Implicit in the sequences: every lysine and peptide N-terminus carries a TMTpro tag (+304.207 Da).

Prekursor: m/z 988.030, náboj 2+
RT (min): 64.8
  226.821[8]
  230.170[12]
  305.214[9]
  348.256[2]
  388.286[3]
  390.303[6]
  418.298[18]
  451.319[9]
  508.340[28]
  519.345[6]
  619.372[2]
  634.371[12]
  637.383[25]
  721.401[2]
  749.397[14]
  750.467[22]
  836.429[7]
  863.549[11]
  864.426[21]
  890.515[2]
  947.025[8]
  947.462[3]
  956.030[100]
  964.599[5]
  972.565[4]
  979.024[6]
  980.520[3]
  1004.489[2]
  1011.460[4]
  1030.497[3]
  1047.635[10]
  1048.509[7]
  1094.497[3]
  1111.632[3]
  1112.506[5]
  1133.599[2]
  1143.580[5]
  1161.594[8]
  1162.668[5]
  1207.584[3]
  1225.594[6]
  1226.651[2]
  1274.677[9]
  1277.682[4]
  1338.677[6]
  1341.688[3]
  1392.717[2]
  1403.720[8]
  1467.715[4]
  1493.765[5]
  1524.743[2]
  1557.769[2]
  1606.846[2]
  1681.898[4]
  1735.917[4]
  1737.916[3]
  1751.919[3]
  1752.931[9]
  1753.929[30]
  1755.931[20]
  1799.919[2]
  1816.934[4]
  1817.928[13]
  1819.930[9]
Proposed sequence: LTDDDM(+15.99)TIIEGK
Estimated probability: 99%
Matched intensity: 72%; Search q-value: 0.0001; Observed mass: 1974.045 Da
Fragment ions:
  226.821[8] = ?
  230.170[12] = ?
  305.214[9] = cleaved tag
  348.256[2] = ?
  388.286[3] = ?
  390.303[6] = a1
  418.298[18] = b1
  451.319[9] = y1
  508.340[28] = y2
  519.345[6] = b2
  619.372[2] = y3-18
  634.371[12] = b3
  637.383[25] = y3
  721.401[2] = a4
  749.397[14] = b4
  750.467[22] = y4
  836.429[7] = a5
  863.549[11] = y5
  864.426[21] = b5
  890.515[2] = ?
  947.025[8] = ?
  947.462[3] = b6-64
  956.030[100] = precursor-64^2+
  964.599[5] = y6
  972.565[4] = ?
  979.024[6] = precursor-18^2+
  980.520[3] = ?
  1004.489[2] = ?
  1011.460[4] = b6
  1030.497[3] = ?
  1047.635[10] = y7-64
  1048.509[7] = b7-64
  1094.497[3] = b7-18
  1111.632[3] = y7
  1112.506[5] = b7
  1133.599[2] = ?
  1143.580[5] = ?
  1161.594[8] = b8-64
  1162.668[5] = y8-64
  1207.584[3] = b8-18
  1225.594[6] = b8
  1226.651[2] = y8
  1274.677[9] = b9-64
  1277.682[4] = y9-64
  1338.677[6] = b9
  1341.688[3] = y9
  1392.717[2] = y10-64
  1403.720[8] = b10-64
  1467.715[4] = b10
  1493.765[5] = y11-64
  1524.743[2] = b11
  1557.769[2] = y11
  1606.846[2] = ?
  1681.898[4] = ?
  1735.917[4] = ?
  1737.916[3] = ?
  1751.919[3] = ?
  1752.931[9] = ?
  1753.929[30] = ?
  1755.931[20] = ?
  1799.919[2] = ?
  1816.934[4] = ?
  1817.928[13] = ?
  1819.930[9] = ?

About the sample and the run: Enzyme: trypsin. Instrument | Orbitrap Fusion Lumos.